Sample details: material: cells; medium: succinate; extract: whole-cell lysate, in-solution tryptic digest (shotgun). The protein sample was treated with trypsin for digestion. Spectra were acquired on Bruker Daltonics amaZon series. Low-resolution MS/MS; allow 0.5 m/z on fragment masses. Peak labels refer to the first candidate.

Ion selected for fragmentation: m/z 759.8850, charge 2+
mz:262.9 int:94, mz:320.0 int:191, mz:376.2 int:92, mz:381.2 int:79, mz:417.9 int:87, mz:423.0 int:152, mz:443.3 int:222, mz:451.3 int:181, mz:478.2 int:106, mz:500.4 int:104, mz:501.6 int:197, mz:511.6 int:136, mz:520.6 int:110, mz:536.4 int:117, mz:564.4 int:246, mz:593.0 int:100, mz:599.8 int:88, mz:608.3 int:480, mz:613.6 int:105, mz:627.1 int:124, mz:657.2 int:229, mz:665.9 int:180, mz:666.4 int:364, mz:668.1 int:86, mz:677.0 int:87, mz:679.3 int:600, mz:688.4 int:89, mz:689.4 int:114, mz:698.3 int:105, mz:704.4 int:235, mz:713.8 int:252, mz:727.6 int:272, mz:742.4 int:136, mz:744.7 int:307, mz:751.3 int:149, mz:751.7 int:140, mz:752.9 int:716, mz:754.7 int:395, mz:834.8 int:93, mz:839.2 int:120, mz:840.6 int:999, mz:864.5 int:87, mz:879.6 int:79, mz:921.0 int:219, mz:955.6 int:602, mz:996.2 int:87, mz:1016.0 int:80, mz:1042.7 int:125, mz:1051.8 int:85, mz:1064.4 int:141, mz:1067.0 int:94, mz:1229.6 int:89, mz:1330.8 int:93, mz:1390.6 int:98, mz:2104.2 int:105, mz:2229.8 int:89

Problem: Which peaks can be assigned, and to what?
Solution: 840.6 = y8 | 955.6 = y9 | 679.3 = b6 | 608.3 = y11^2 | 727.6 = y7 | 564.4 = b5 | 443.3 = y4 | 451.3 = b4 | 665.9 = y12^2 | 423.0 = a4 | 536.4 = a5 | 478.2 = y9^2 | 613.6 = y6 | 500.4 = y5 | 1330.8 = y12 | 1051.8 = y10-NH3

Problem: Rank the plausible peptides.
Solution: GMDFIDINLGPAKK
How sure: 99%

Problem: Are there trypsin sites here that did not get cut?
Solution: Number missed: 1, directly after K13.

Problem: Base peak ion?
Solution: m/z 840.6, ion y8, the last 8 residues (INLGPAKK), charge 1+.